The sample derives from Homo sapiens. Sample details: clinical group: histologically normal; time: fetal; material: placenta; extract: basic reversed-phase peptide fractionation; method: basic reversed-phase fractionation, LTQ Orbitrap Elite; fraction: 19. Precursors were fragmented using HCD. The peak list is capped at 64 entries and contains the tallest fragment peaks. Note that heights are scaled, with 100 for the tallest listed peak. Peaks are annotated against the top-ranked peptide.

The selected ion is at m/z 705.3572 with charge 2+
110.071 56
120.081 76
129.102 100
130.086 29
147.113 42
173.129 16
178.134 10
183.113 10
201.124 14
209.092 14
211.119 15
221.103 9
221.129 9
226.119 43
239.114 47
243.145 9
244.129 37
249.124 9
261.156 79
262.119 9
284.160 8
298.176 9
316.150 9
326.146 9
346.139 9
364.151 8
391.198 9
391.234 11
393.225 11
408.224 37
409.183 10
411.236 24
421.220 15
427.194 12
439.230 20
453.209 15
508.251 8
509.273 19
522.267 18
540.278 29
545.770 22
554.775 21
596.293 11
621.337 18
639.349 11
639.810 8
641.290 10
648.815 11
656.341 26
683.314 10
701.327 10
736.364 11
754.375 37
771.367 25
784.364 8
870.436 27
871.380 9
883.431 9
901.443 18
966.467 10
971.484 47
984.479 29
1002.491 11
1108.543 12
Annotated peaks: 147.113 -> y1 +K | 261.156 -> y2 +N | 408.224 -> y3 +F | 509.273 -> y4 +T | 656.341 -> y5 +F | 771.367 -> y6 +D | 870.436 -> y7 +V | 971.484 -> y8 +T | 1108.543 -> y9 +H | 554.775 -> y9^2 | 648.815 -> y11^2 +ST | 201.124 -> b2 +IS | 439.230 -> b4 +TH | 540.278 -> b5 +T | 639.349 -> b6 +V | 754.375 -> b7 +D | 901.443 -> b8 +F | 1002.491 -> b9 +T | 129.102 -> y1-H2O | 130.086 -> y1-NH3 | 243.145 -> y2-H2O | 244.129 -> y2-NH3 | 391.198 -> y3-NH3 | 545.770 -> y9-H2O^2 | 596.293 -> y10-H2O^2 | 639.810 -> y11-H2O^2 | 183.113 -> b2-H2O | 284.160 -> b3-H2O | 421.220 -> b4-H2O | 522.267 -> b5-H2O | 621.337 -> b6-H2O | 736.364 -> b7-H2O | 883.431 -> b8-H2O | 984.479 -> b9-H2O | 173.129 -> a2 | 411.236 -> a4 | 211.119 -> int(TH-CO) | 221.103 -> int(TH-H2O) | 221.129 -> int(FT-CO) | 239.114 -> int(TH) | 249.124 -> int(FT) | 262.119 -> int(FN) | 316.150 -> int(TVD) | 326.146 -> int(STH) | 346.139 -> int(DFT-H2O) | 364.151 -> int(DFT) | 427.194 -> int(STHT) | 453.209 -> int(HTVD) | 110.071 -> imm H | 120.081 -> imm F
Proposed peptide: ISTHTVDFTFNK, probability 0.99
Modifications: none
Elemental formula: C64H96N16O20
Mass error: +0.8 ppm
Matched intensity: 87%
Bonds covered: 11 of 11
Taxon: Homo sapiens
Neutral mass: 1408.700 Da